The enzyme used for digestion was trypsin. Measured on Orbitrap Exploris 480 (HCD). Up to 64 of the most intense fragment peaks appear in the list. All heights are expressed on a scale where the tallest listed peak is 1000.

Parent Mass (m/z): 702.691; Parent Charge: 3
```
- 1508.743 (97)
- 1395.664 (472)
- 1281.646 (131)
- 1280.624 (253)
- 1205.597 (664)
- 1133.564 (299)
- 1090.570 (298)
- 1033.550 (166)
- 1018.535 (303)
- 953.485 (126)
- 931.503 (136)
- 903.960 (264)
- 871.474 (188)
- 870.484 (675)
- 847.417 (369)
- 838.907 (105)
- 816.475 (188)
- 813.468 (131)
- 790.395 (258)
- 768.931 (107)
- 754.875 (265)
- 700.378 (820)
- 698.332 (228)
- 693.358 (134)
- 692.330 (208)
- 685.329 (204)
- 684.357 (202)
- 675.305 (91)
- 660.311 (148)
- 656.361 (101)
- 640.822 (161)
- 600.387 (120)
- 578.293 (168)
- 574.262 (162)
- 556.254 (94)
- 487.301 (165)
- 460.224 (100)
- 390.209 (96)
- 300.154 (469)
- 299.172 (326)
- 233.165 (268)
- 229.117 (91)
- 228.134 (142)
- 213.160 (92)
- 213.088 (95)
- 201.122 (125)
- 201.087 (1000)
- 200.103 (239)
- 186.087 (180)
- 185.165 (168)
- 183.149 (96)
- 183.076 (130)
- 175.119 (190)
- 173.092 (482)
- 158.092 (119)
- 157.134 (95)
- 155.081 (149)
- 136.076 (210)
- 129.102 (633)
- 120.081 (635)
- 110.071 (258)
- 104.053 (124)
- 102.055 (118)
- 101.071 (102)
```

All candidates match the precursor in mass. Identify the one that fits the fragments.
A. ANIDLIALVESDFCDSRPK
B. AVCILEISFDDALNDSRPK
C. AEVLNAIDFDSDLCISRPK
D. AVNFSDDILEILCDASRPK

C
b and y ions matched in the spectrum: 6 for A, 1 for B, 18 for C and 1 for D.

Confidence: 99%
Assigned peaks:
102.055 → immonium E
120.081 → immonium F
129.102 → y1-H2O
158.092 → NA-CO internal
173.092 → a2
183.076 → b2-H2O
185.165 → VL-CO internal
186.087 → NA internal
201.087 → b2
201.122 → IS internal
213.160 → VL internal
228.134 → LN internal
229.117 → EV internal
299.172 → LNA internal
300.154 → b3
487.301 → y4
600.387 → y5
640.822 → y11++
698.332 → y12++
754.875 → y13++
790.395 → y14++
816.475 → y7
838.907 → y15-NH3++
847.417 → y15++
903.960 → y16++
931.503 → y8
953.485 → y17++
1018.535 → y9
1133.564 → y10
1280.624 → y11
1395.664 → y12
1508.743 → y13